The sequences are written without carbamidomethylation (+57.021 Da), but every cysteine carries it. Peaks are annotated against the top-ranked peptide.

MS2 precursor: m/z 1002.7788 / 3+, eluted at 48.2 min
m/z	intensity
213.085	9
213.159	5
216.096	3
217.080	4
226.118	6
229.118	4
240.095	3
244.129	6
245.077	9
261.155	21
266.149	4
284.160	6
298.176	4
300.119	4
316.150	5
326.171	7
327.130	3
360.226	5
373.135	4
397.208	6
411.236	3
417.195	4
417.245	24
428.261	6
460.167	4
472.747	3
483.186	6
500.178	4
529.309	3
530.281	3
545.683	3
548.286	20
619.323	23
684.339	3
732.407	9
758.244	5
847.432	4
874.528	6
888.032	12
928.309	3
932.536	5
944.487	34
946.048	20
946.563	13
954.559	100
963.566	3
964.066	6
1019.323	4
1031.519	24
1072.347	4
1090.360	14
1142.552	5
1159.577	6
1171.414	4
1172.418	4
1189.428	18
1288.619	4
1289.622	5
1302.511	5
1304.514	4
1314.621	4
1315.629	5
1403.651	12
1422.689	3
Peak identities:
| m/z | ion |
|---|---|
| 261.155 | y2 |
| 360.226 | y3 |
| 417.245 | y4 |
| 548.286 | y5 |
| 619.323 | y6 |
| 732.407 | y7 |
| 847.432 | y8 |
| 944.487 | y9 |
| 472.747 | y9^2+ |
| 1031.519 | y10 |
| 1159.577 | y11 |
| 1288.619 | y12 |
| 1403.651 | y13 |
| 483.186 | b4 |
| 758.244 | b6 |
| 1019.323 | b8 |
| 1090.360 | b9 |
| 1189.428 | b10 |
| 1302.511 | b11 |
| 244.129 | y2-NH3 |
| 1142.552 | y11-NH3 |
| 1072.347 | b9-H2O |
| 1171.414 | b10-H2O |
| 213.085 | PD internal |
| 213.159 | VL internal |
| 216.096 | QS internal |
| 217.080 | DT internal |
| 229.118 | ID internal |
| 245.077 | DE internal |
| 300.119 | SPD internal |
| 316.150 | SID internal |
| 326.171 | PDI internal |
| 373.135 | DEQ internal |
| 397.208 | PDIA internal |
| 417.195 | TSID internal |
| 460.167 | DEQS internal |
| 1172.418 | b10-H2O isotope |
| 1289.622 | y12 isotope |
Candidates, best first:
#1 YGFDCDTCAVLTSIDEQSPDIAMGVNK 0.99
Mods: only the fixed ones; Calculated mass: 3005.3093 Da; Explained intensity: 59%; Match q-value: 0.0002; From protein: S-adenosylmethionine synthase (metK, A3DHM4); Location: 83-109; Precursor neutral mass: 3005.315 Da; Stretches of unproven order: Y1-D4, C5-D6, T7-C8, T12-I14, N26-K27

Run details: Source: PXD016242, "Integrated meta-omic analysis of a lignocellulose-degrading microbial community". Experimental condition: organism: SEM1b microbial consortium (Ruminiclostridium thermocellum, Coprothermobacter proteolyticus, Methanothermobacter thermautotrophicus and others); material: cells from culture; medium: spruce cellulose medium; time: 13 h. Digestion protease: trypsin. Precursors were fragmented using HCD; instrument: Q Exactive.